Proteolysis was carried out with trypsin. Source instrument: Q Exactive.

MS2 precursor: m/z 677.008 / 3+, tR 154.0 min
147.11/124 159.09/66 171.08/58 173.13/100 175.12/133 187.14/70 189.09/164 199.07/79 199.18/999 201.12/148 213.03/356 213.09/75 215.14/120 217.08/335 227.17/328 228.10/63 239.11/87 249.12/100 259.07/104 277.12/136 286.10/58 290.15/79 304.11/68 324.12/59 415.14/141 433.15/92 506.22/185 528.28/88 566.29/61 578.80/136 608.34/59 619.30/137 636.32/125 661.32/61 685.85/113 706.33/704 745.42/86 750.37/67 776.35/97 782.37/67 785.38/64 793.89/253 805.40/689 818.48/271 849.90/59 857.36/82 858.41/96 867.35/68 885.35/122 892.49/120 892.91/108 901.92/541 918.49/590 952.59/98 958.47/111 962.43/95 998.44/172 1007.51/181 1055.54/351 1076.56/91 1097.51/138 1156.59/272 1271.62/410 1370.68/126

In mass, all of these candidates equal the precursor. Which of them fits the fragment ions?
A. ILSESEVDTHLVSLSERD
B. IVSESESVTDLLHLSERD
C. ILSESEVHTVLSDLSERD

The answer is A, ILSESEVDTHLVSLSERD. Matched b and y ions per candidate: 19 for A, 4 for B and 13 for C.

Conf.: high
Peak identities: 173.13 int. LS-CO | 189.09 int. SE-CO | 199.07 int. SE-H2O | 199.18 a_2 | 201.12 int. LS | 217.08 int. SE | 227.17 b_2 | 239.11 int. TH | 286.10 int. SES-H2O | 290.15 y_2 | 304.11 int. SES | 433.15 int. SESE | 506.22 y_4 | 578.80 y_10++ | 619.30 y_5 | 636.32 y_11++ | 685.85 y_12++ | 706.33 y_6 | 750.37 y_13++ | 793.89 y_14++ | 805.40 y_7 | 858.41 y_15++ | 892.91 y_16-H2O++ | 901.92 y_16++ | 918.49 y_8 | 958.47 y_17++ | 1055.54 y_9 | 1156.59 y_10 | 1271.62 y_11 | 1370.68 y_12